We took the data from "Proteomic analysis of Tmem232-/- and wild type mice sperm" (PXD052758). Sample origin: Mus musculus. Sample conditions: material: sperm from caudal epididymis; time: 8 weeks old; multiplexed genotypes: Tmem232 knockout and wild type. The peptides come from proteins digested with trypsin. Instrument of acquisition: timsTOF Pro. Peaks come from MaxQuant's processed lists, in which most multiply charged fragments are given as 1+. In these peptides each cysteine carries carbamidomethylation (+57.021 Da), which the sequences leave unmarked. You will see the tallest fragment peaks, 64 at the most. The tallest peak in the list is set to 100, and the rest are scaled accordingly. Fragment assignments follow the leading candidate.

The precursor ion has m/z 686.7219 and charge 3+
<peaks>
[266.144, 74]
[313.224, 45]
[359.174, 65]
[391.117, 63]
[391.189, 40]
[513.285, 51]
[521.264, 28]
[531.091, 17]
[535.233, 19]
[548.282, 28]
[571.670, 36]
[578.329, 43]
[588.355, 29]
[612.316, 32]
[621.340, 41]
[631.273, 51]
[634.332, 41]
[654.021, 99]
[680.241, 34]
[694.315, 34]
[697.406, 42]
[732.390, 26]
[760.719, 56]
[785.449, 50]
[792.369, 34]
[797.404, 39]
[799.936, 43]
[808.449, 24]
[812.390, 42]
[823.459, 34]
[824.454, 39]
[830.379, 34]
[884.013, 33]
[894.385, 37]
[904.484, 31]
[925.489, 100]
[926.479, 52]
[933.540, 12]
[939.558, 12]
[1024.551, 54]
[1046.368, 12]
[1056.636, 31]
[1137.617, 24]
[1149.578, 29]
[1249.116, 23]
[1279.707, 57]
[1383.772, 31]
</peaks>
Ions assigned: 391.189 -> y3+ +ESR, 812.390 -> y7+, 925.489 -> y8+ +L, 1024.551 -> y9+ +V, 1137.617 -> y10+ +L, 621.340 -> y17+++, 808.449 -> b8+, 904.484 -> b9-NH3+
Best match: VPPAIAQMLLVLQGVHESR
Est. probability: 90%
Chemical formula: C92H156N26O25S
Monoisotopic mass: 2057.1456 Da
Species: Mus musculus
Observed mass: 2057.144 Da
Order taken from the database: V1-P2, P3-M8, Q13-H16, E17-R19